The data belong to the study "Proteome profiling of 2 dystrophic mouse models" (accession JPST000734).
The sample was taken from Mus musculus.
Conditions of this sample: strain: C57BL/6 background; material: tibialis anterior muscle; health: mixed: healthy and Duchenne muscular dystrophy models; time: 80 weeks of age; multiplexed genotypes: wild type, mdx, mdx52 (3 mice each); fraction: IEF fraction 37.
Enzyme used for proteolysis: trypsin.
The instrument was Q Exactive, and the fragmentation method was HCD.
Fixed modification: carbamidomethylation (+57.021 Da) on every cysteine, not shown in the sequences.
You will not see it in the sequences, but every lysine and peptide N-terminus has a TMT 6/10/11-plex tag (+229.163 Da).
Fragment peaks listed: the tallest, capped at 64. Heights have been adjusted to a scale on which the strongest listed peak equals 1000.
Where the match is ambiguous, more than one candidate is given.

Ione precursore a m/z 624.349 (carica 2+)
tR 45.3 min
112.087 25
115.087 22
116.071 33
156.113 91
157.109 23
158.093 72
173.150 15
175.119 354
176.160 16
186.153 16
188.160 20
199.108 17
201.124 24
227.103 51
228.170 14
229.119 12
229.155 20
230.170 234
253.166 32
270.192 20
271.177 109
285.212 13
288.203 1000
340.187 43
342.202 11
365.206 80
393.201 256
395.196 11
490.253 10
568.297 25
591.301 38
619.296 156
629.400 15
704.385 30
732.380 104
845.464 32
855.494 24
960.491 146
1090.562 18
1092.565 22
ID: M[Dioxidation]PELIDIR
Probability: 0.90
Modified residues: dioxidation on M1
Monoisotopic mass: 1246.6794 Da
Matched intensity: 89%
Bonds covered: 7 of 7
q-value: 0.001
Source protein: Long-chain-fatty-acid--CoA ligase 1 (Acsl1, P41216)
Organism: Mus musculus
Neutral mass: 1246.683 Da
Fragment annotation: 112.09 [immonium R-NH3], 157.11 [y1-H2O], 158.09 [y1-NH3], 175.12 [y1], 199.11 [int. PE-CO], 201.12 [int. ID-CO], 227.10 [int. PE], 229.12 [int. ID], 230.17 [whole tag], 270.19 [y2-H2O], 271.18 [y2-NH3], 288.20 [y2], 340.19 [int. PEL], 342.20 [int. LID], 365.21 [a1], 393.20 [b1], 490.25 [b2], 568.30 [int. PELID], 591.30 [a3], 619.30 [b3], 629.40 [y5], 704.39 [a4], 732.38 [b4], 845.46 [b5], 855.49 [y7], 960.49 [b6]